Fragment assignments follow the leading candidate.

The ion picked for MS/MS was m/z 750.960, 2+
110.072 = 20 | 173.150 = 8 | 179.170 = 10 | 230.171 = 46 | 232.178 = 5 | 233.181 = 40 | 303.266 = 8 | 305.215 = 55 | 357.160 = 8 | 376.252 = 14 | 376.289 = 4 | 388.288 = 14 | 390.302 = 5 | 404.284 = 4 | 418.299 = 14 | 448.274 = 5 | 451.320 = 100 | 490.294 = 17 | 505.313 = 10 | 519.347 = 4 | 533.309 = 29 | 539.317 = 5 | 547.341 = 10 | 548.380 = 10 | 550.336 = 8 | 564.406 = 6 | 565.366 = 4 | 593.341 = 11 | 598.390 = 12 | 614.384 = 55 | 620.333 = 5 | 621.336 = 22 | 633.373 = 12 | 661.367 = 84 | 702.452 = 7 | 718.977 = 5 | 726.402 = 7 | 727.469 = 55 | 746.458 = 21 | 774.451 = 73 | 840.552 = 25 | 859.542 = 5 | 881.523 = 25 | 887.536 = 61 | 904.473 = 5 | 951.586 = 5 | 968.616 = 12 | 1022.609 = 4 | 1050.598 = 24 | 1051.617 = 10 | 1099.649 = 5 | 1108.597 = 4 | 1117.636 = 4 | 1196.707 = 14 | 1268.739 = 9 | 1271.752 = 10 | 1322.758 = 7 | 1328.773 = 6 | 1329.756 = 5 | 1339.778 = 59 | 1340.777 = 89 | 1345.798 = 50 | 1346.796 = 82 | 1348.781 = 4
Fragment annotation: 305.215 tag ion, 451.320 y1, 505.313 a2, 533.309 b2, 614.384 y2, 633.373 a3, 661.367 b3, 727.469 y3, 746.458 a4, 774.451 b4, 840.552 y4, 859.542 a5, 887.536 b5, 951.586 y5-17, 968.616 y5, 1022.609 a6, 1050.598 b6, 1099.649 y6
First choice: [TMTpro]-PMQILYK[TMTpro]
Reliability: confident
Formula: C58[13C]14H119N11[15N]4O16S; Calculated monoisotopic mass: 1499.9031 Da; Backbone bonds with an ion: 6 of 6; Residues the ladder does not order: none

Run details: The specimen is from Homo sapiens. Sample conditions: material: cells; health: childhood B cell precursor acute lymphoblastic leukemia; extract: soluble protein after heat treatment; fraction: 57. The digestion used trypsin. Spectra from Q Exactive HF, fragmentation method HCD.